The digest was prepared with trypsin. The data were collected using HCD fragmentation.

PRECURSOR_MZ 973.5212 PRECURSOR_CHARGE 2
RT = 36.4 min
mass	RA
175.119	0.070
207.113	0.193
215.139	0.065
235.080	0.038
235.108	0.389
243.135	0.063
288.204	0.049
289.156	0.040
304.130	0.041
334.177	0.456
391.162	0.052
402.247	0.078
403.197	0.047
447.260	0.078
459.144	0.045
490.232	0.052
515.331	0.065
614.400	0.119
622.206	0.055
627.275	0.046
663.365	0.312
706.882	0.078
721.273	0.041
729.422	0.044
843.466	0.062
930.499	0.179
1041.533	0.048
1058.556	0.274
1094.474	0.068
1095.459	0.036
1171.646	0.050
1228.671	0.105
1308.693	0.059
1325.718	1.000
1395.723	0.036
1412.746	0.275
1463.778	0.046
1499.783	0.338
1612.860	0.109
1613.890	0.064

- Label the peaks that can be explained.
  175.119 (y1), 288.204 (y2), 402.247 (y3), 515.331 (y4), 614.400 (y5), 729.422 (y6), 843.466 (y7), 930.499 (y8), 1058.556 (y9), 1171.646 (y10), 1228.671 (y11), 1325.718 (y12), 663.365 (y12++), 1412.746 (y13), 706.882 (y13++), 1499.783 (y14), 1612.860 (y15), 235.108 (b2), 334.177 (b3), 447.260 (b4), 1041.533 (y9-NH3), 1308.693 (y12-NH3), 1395.723 (y13-NH3), 207.113 (a2)

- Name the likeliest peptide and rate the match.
  SFVLSSPGIQSNDVLNIR - 99%

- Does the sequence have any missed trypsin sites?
  No missed cleavages.